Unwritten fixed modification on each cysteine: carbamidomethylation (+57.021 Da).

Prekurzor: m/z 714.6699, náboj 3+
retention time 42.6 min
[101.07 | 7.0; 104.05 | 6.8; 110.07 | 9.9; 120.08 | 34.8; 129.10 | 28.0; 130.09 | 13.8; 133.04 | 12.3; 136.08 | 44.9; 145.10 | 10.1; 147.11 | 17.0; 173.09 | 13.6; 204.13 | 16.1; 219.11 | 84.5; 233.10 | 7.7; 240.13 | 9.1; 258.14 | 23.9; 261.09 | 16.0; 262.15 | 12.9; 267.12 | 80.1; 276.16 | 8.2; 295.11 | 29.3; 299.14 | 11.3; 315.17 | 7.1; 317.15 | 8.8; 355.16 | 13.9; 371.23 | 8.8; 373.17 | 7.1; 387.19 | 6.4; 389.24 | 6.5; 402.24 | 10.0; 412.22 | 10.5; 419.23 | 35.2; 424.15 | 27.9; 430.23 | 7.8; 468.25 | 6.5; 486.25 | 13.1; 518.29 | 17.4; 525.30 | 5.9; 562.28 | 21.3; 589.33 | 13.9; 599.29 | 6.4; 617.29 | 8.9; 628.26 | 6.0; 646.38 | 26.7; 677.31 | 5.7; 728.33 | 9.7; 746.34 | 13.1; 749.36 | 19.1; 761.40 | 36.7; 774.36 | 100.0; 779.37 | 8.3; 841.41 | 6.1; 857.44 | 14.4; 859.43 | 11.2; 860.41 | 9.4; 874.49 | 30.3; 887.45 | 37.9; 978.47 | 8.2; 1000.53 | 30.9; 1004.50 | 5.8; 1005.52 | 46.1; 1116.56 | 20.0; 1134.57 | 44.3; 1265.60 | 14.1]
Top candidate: KENILDSGFCTQCAVSQGK (prob. 0.99)
Modified residues: only the fixed ones; Elemental formula: C88H144N26O32S2; Monoisotopic mass: 2140.9881 Da; Matched intensity: 25%; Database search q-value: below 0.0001; From protein: Polyphenol oxidase family protein (FUT82_12865, A0A0B7GXG0); Location: 208-226; Observed mass: 2140.988 Da; Residues whose order the peaks leave open: K1-E2, N3-G8, T11-Q12, S16-Q17
Fragment matches: y1 (147.11); y2 (204.13); y4 (419.23); y5 (518.29); y6 (589.33); y7 (749.36); y9 (978.47); b2 (258.14); b8 (857.44); b9 (1004.50); y1-H2O (129.10); y1-NH3 (130.09); y3-NH3 (315.17); b2-H2O (240.13); b3-NH3 (355.16); b4-NH3 (468.25); internal-LDSG (373.17); Q immonium (101.07); F immonium (120.08); C(cam) immonium (133.04)
Probably co-isolated: YMEMIDKEIEK [z=2] - y2 (276.16); b2 (295.11); y3 (389.24); b3 (424.15); y5 (646.38); y6 (761.40); y7 (874.49); y8 (1005.52); y9 (1134.57)

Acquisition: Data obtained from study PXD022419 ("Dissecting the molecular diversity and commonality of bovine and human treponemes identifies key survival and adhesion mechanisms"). Sample details: organism: Treponema phagedenis; material: cell pellet. The protein sample was treated with trypsin for digestion. Instrument used: Q Exactive.